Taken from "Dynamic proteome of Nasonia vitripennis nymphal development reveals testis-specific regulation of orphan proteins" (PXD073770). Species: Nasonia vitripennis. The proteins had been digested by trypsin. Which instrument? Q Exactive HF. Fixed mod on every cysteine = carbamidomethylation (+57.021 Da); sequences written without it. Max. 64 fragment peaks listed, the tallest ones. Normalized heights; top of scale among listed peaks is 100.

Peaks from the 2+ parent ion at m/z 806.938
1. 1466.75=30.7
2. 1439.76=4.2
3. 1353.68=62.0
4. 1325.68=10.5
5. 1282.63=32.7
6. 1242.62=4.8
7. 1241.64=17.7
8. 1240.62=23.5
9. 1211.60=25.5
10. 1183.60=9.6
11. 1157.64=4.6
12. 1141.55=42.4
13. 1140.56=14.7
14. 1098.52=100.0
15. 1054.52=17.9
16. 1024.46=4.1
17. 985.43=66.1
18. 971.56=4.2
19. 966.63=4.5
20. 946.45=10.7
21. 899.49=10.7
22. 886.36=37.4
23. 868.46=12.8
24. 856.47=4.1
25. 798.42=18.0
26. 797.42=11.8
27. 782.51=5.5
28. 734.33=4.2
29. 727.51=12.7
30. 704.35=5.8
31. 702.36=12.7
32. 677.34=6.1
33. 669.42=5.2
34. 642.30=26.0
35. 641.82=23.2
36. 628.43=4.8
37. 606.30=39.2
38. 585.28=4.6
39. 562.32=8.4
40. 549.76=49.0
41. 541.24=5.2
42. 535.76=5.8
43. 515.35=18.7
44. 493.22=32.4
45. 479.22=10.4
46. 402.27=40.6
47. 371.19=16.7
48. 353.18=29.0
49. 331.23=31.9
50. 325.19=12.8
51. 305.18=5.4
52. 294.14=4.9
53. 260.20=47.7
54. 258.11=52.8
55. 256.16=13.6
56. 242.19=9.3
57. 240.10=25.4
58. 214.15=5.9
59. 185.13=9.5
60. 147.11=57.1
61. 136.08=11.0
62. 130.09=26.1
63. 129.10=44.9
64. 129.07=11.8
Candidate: ANNRADEDVIIAALK
Probability correct: 0.99
Mods: none; Elemental formula: C68H117N21O24; Calculated mass: 1611.8580 Da; Backbone bonds with an ion: 9 of 14; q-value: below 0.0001; Protein: Apolipophorins (100120378, A0A7M7G5E8); Residues: 459-473; Organism: Nasonia vitripennis
Identified fragments:
1. 1466.75=30.7 <b14>
2. 1439.76=4.2 <?>
3. 1353.68=62.0 <b13>
4. 1325.68=10.5 <a13>
5. 1282.63=32.7 <b12>
6. 1242.62=4.8 <?>
7. 1241.64=17.7 <?>
8. 1240.62=23.5 <?>
9. 1211.60=25.5 <b11>
10. 1183.60=9.6 <a11>
11. 1157.64=4.6 <y11>
12. 1141.55=42.4 <?>
13. 1140.56=14.7 <?>
14. 1098.52=100.0 <b10>
15. 1054.52=17.9 <?>
16. 1024.46=4.1 <?>
17. 985.43=66.1 <b9>
18. 971.56=4.2 <y9>
19. 966.63=4.5 <?>
20. 946.45=10.7 <?>
21. 899.49=10.7 <?>
22. 886.36=37.4 <b8>
23. 868.46=12.8 <?>
24. 856.47=4.1 <?>
25. 798.42=18.0 <p-NH3++>
26. 797.42=11.8 <?>
27. 782.51=5.5 <?>
28. 734.33=4.2 <?>
29. 727.51=12.7 <y7>
30. 704.35=5.8 <?>
31. 702.36=12.7 <?>
32. 677.34=6.1 <b13++>
33. 669.42=5.2 <?>
34. 642.30=26.0 <?>
35. 641.82=23.2 <b12++>
36. 628.43=4.8 <y6>
37. 606.30=39.2 <b11++>
38. 585.28=4.6 <?>
39. 562.32=8.4 <?>
40. 549.76=49.0 <b10++>
41. 541.24=5.2 <b10-NH3++>
42. 535.76=5.8 <?>
43. 515.35=18.7 <y5>
44. 493.22=32.4 <b9++>
45. 479.22=10.4 <?>
46. 402.27=40.6 <y4>
47. 371.19=16.7 <?>
48. 353.18=29.0 <?>
49. 331.23=31.9 <y3>
50. 325.19=12.8 <?>
51. 305.18=5.4 <?>
52. 294.14=4.9 <?>
53. 260.20=47.7 <y2>
54. 258.11=52.8 <?>
55. 256.16=13.6 <internal IAA>
56. 242.19=9.3 <y2-H2O>
57. 240.10=25.4 <?>
58. 214.15=5.9 <?>
59. 185.13=9.5 <internal IA>
60. 147.11=57.1 <y1>
61. 136.08=11.0 <?>
62. 130.09=26.1 <y1-NH3>
63. 129.10=44.9 <y1-H2O>
64. 129.07=11.8 <?>